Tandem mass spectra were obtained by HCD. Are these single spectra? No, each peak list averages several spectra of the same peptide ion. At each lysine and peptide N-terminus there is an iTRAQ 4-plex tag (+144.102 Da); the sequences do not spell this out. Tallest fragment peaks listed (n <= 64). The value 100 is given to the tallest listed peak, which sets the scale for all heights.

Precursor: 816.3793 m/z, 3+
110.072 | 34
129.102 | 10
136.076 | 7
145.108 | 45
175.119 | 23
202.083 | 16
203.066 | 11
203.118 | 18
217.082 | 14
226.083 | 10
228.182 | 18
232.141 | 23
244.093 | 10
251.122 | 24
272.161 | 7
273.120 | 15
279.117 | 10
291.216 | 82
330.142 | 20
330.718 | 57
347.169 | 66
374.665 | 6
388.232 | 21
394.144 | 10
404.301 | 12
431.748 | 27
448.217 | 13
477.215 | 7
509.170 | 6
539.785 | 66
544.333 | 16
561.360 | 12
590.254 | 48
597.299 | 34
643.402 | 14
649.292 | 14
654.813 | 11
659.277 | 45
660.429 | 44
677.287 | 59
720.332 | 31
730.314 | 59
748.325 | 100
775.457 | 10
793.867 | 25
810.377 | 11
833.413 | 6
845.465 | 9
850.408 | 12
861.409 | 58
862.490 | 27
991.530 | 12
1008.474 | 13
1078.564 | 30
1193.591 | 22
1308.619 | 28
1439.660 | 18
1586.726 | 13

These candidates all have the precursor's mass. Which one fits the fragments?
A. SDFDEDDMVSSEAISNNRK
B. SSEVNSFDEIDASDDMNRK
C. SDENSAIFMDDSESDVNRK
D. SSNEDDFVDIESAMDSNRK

C (SDENSAIFMDDSESDVNRK).

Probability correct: 0.99
Explained peaks: {"291.216": "y1 +K", "561.360": "y3 +NR", "660.429": "y4 +V", "330.718": "y4(2+)", "775.457": "y5 +D", "388.232": "y5(2+)", "862.490": "y6 +S", "431.748": "y6(2+)", "991.530": "y7 +E", "1078.564": "y8 +S", "539.785": "y8(2+)", "1193.591": "y9 +D", "597.299": "y9(2+)", "1308.619": "y10 +D", "654.813": "y10(2+)", "1439.660": "y11 +M", "720.332": "y11(2+)", "1586.726": "y12 +F", "793.867": "y12(2+)", "850.408": "y13(2+) +I", "232.141": "b1 +S", "347.169": "b2 +D", "590.254": "b4 +EN", "677.287": "b5 +S", "748.325": "b6 +A", "861.409": "b7 +I", "1008.474": "b8 +F", "544.333": "y3-NH3", "643.402": "y4-NH3", "845.465": "y6-NH3", "659.277": "b5-H2O", "730.314": "b6-H2O", "448.217": "a3", "649.292": "a5", "833.413": "a7", "810.377": "prec-H2O(3+)", "202.083": "internal-NS", "203.066": "internal-DS", "217.082": "internal-SE", "226.083": "internal-EN-H2O", "244.093": "internal-EN", "251.122": "internal-FM-CO", "272.161": "internal-SAI", "273.120": "internal-NSA", "279.117": "internal-FM", "394.144": "internal-FMD", "509.170": "internal-FMDD", "145.108": "whole tag"}